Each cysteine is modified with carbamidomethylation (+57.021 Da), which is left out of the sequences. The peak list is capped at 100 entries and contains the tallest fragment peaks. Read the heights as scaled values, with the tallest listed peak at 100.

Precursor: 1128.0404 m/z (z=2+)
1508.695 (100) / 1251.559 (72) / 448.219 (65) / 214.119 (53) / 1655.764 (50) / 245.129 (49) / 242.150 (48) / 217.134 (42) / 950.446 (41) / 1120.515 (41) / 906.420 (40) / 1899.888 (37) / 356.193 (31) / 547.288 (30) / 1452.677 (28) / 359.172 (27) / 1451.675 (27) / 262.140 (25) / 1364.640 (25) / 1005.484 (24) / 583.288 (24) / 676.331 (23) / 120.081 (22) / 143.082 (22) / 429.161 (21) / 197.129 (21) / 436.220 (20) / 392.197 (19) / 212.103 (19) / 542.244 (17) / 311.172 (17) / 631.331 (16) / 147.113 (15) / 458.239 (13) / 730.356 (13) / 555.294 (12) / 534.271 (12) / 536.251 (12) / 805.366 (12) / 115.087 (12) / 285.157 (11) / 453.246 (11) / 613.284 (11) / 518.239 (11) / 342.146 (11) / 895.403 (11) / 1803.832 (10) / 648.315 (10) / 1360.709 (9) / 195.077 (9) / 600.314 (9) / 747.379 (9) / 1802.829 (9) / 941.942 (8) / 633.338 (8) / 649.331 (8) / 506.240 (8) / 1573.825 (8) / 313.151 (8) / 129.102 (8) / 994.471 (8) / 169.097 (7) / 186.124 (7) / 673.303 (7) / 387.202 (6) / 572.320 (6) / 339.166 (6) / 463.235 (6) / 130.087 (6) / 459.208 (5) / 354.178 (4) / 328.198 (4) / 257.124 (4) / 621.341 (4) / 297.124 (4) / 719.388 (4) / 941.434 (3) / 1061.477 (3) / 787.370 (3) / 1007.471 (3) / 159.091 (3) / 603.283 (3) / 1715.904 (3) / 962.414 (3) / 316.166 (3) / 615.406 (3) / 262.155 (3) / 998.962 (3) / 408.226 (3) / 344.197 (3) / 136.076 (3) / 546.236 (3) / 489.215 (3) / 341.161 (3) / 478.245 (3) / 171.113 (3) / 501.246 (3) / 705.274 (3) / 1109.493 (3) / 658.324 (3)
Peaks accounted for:
| m/z | ion |
|---|---|
| 147.113 | y1 +K |
| 262.140 | y2 +D |
| 448.219 | y3 +W |
| 547.288 | y4 +V |
| 676.331 | y5 +E |
| 805.366 | y6 +E |
| 906.420 | y7 +T |
| 1005.484 | y8 +V |
| 1120.515 | y9 +D |
| 1251.559 | y10 +M |
| 1364.640 | y11 +I |
| 1451.675 | y12 +S |
| 1508.695 | y13 +G |
| 1655.764 | y14 +F |
| 1802.829 | y15 +F |
| 1899.888 | y16 +P |
| 950.446 | y16++ |
| 1007.471 | y17++ +N |
| 143.082 | b2 +AA |
| 242.150 | b3 +V |
| 356.193 | b4 +N |
| 453.246 | b5 +P |
| 600.314 | b6 +F |
| 747.379 | b7 +F |
| 129.102 | y1-H2O |
| 130.087 | y1-NH3 |
| 658.324 | y5-H2O |
| 941.434 | y16-H2O++ |
| 941.942 | y16-NH3++ |
| 998.962 | y17-NH3++ |
| 339.166 | b4-NH3 |
| 436.220 | b5-NH3 |
| 583.288 | b6-NH3 |
| 730.356 | b7-NH3 |
| 115.087 | a2 |
| 328.198 | a4 |
| 572.320 | a6 |
| 719.388 | a7 |
| 171.113 | internal AV |
| 186.124 | internal VN-CO |
| 212.103 | internal NP |
| 214.119 | internal VN |
| 217.134 | internal PF-CO |
| 245.129 | internal PF |
| 285.157 | internal AVN |
| 311.172 | internal VNP |
| 359.172 | internal NPF |
| 392.197 | internal PFF |
| 458.239 | internal VNPF |
| 459.208 | internal VTEE |
| 506.240 | internal NPFF |
| 536.251 | internal PFFGS |
| 649.331 | internal PFFGSI |
| 120.081 | imm F |
| 159.091 | imm W |
| 1452.677 | y12 M+1 |
| 1803.832 | y15 M+1 |
Candidate sequences: {"AAVNPFFGSIMDVTEEVWDK": "65%", "AAVNPFFGSLMDVTEEVWDK": "35%"}
Leucine and isoleucine cannot be told apart here.

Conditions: Sample source (organism): Homo sapiens. Sample details: material: kidney tissue; method: LC-MS/MS, Q Exactive HF. Method used for fragmentation: HCD.